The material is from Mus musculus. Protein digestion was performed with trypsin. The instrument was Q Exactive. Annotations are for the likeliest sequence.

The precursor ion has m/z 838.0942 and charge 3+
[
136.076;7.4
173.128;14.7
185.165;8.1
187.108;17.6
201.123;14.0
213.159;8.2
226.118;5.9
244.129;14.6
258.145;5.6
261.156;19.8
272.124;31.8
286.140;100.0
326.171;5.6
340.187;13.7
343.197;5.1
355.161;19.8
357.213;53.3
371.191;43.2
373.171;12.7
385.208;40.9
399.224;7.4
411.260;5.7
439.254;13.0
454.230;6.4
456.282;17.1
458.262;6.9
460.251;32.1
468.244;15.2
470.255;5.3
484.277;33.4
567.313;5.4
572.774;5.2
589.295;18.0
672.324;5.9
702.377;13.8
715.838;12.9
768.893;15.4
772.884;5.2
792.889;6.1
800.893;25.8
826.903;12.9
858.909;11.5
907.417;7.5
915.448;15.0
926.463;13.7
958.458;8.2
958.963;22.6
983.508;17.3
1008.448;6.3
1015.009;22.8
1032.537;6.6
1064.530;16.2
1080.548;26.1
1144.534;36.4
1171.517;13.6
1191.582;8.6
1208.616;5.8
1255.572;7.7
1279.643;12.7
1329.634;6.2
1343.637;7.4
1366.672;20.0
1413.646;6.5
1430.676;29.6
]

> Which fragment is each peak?
173.128	int LS-28
185.165	int VL-28
201.123	int LS
213.159	int VL
244.129	y2-17
258.145	a3
261.156	y2
272.124	int GDV
286.140	b3
357.213	a4
371.191	int GDVV
373.171	int SIDG
385.208	b4
399.224	int IDGI
456.282	a5
460.251	y4
484.277	b5
572.774	y10^2
589.295	y5
672.324	y12^2
702.377	y6
715.838	y13^2
768.893	y15-64^2
800.893	y15^2
926.463	y18-64^2
958.458	y18^2
1015.009	y19^2
1032.537	y20-64^2
1064.530	y20^2
1080.548	y10-64
1144.534	y10
1191.582	y23-17^2
1255.572	y11-17
1279.643	y12-64
1343.637	y12
1366.672	y13-64
1413.646	y13-17
1430.676	y13

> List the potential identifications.
IGDVVLSIDGISAQGM(+15.99)THLEAQNK
P(correct): 99%

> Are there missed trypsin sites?
It has none.

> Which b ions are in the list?
b3, b4 and b5.

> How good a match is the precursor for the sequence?
m/z calculated: 838.0952. Resulting error: -1.2 ppm.